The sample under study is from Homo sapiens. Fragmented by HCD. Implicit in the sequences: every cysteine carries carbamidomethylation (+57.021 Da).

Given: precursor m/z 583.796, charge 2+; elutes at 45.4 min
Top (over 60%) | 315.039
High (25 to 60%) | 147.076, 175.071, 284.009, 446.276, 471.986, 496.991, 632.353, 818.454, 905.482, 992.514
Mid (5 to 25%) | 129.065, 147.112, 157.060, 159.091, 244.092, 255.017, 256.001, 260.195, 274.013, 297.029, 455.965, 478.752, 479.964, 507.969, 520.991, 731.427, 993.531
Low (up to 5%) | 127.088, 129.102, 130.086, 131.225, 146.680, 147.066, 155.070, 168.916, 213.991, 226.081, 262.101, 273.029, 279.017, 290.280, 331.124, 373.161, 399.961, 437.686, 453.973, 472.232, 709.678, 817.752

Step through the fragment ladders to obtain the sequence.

The uncharged mass of the precursor at m/z 583.796 (2+) is 1165.577 Da.

The y ions, taken from the C-terminus, build up from water plus a proton (19.018):
y1 147.112: +128.094 = K
y2 260.195: +113.083 = L/I
y3 446.276: +186.081 = W
y4 632.353: +186.077 = W
y5 731.427: +99.074 = V
y6 818.454: +87.027 = S
y7 905.482: +87.028 = S
y8 992.514: +87.032 = S
Last y ion to whole peptide (MH+): 174.07 = possibly S + S

With a proton (1.007) as the starting point, the b ladder from the N-terminus reads:
b2 175.071: +174.064 = possibly S + S
b3 262.101: +87.030 = S

Reading, N- to C-terminus: [gap 174.064]SSSVWWLK (unresolved stretches are given as masses). Leu and Ile weigh the same, so both are written L.

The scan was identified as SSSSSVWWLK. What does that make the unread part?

SS weighs 174.064, for the gap of 174.064.
Calculated mass 1165.577 Da; observed 1165.577 Da.

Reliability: confident
Interpreted peaks:
y1-H2O 129.10
y1-NH3 130.09
a2 147.08
y1 147.11
b2-H2O 157.06
imm W 159.09
b2 175.07
b3-H2O 244.09
y2 260.20
b3 262.10
b4-H2O 331.12
y3 446.28
internal VWW 472.23
y4 632.35
y5 731.43
y6 818.45
y7 905.48
y8 992.51